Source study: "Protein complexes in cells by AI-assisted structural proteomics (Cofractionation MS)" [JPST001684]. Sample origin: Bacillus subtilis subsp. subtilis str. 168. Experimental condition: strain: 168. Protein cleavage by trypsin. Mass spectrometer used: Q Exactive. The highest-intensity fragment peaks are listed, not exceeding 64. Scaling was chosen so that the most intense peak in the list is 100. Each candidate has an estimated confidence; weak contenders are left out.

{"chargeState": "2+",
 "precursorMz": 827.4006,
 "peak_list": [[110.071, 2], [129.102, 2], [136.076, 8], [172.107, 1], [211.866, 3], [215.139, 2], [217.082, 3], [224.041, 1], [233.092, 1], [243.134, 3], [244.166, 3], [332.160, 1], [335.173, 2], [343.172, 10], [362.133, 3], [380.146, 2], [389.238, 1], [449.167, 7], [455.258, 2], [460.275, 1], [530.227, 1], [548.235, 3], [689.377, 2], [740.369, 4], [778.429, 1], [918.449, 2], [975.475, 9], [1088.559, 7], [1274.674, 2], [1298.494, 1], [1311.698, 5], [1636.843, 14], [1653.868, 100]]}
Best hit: DTYSVIGGGDSAAAVE(+14.02)K (prob. 90%)
PTMs: methylation on E16 | Calculated monoisotopic mass: 1652.7893 Da | Intensity explained: 24% | Bonds covered: 8 of 16 | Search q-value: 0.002 | Source protein: Phosphoglycerate kinase (pgk, P40924) | Organism: Bacillus subtilis | Precursor neutral mass: 1652.787 Da
Fragment annotation:
975.475: y11
136.076: immonium Y
449.167: b4-H2O
1088.559: y12
548.235: b5-H2O
217.082: b2
362.133: b3-H2O
918.449: y10
380.146: b3
1274.674: y14
129.102: y1-H2O
689.377: y7
460.275: y4
389.238: y3